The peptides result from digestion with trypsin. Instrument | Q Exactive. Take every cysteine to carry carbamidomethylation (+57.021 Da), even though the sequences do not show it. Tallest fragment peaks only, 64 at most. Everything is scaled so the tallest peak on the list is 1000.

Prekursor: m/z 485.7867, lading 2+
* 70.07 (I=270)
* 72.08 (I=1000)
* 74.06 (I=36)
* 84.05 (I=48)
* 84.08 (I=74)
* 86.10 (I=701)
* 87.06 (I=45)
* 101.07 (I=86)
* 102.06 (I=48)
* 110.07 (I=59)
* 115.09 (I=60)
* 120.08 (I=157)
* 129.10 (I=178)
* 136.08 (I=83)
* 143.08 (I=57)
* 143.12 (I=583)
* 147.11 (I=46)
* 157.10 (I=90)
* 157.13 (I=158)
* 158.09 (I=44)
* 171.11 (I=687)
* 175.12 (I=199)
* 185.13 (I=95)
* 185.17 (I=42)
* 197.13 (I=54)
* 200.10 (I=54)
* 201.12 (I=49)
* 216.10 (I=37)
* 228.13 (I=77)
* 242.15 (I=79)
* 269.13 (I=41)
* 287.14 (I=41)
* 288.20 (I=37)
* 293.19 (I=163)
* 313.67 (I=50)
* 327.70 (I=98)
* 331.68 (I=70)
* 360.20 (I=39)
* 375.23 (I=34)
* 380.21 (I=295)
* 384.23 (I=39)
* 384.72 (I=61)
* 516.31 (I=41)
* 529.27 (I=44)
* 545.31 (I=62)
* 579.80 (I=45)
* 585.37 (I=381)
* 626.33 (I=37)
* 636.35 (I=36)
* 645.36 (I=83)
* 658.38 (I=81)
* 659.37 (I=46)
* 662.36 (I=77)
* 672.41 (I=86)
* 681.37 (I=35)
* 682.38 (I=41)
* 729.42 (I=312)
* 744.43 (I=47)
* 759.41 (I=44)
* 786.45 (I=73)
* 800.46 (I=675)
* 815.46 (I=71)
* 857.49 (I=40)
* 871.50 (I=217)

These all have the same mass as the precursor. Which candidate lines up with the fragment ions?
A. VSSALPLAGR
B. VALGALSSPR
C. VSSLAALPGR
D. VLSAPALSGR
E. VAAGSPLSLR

E

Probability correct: 99%
Assignments:
immonium P	70.07
immonium V	72.08
immonium L/I	86.10
int. AA-28	115.09
int. AA	143.08
a2	143.12
y1-17	158.09
b2	171.11
y1	175.12
int. AAG	200.10
int. LS	201.12
int. AGS	216.10
b3	242.15
int. AAGS	287.14
y2	288.20
y5(2+)	293.19
y6-18(2+)	327.70
y3	375.23
y5	585.37
y6	672.41
y7	729.42
y8	800.46
y9	871.50